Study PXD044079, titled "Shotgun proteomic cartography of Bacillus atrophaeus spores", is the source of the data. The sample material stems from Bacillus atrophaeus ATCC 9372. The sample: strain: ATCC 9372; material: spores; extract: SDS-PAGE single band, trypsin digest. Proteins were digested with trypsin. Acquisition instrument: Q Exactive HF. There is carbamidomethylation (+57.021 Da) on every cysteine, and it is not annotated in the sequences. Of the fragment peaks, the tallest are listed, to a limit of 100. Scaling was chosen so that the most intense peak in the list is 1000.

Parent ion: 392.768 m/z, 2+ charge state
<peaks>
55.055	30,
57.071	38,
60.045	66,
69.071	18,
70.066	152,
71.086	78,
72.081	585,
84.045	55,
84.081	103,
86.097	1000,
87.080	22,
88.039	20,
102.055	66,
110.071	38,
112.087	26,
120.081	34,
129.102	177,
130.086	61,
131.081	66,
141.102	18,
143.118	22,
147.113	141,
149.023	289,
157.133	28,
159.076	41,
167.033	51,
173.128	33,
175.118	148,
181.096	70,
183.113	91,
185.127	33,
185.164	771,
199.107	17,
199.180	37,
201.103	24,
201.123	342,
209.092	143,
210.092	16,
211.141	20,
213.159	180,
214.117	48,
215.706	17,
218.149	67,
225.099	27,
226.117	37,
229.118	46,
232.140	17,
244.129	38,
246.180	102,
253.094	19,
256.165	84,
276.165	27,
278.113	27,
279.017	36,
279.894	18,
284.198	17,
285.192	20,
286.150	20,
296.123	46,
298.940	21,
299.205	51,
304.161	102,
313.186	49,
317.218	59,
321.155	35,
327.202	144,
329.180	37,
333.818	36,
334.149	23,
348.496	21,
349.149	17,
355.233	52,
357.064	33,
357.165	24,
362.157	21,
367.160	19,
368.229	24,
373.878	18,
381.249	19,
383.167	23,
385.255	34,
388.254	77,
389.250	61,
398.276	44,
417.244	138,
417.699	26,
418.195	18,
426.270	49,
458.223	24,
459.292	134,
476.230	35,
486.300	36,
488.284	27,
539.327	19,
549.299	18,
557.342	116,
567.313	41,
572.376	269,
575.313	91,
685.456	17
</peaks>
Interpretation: VILAAAVK (confidence 99%)
Monoisotopic mass: 783.5218 Da
Backbone bonds with an ion: 7 of 7
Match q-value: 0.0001
Protein: Pantothenate synthetase (panC, A0ABM5LXR5)
Residues the ladder does not order: none
Peak annotations: immonium L/I = 86.097 | a2+ = 185.164 | immonium V = 72.081 | y6+ = 572.376 | b2+ = 213.159 | y1-H2O+ = 129.102 | int LAAA = 327.202 | y1+ = 147.113 | y5+ = 459.292 | immonium K-NH3 = 84.081 | y2+ = 246.180 | int LAA = 256.165 | y4+ = 388.254 | y1-NH3+ = 130.086 | y3+ = 317.218 | y3-H2O+ = 299.205 | int AAAV = 313.186 | int AAA = 214.117 | int LA = 185.127 | int LA-CO = 157.133 | y7+ = 685.456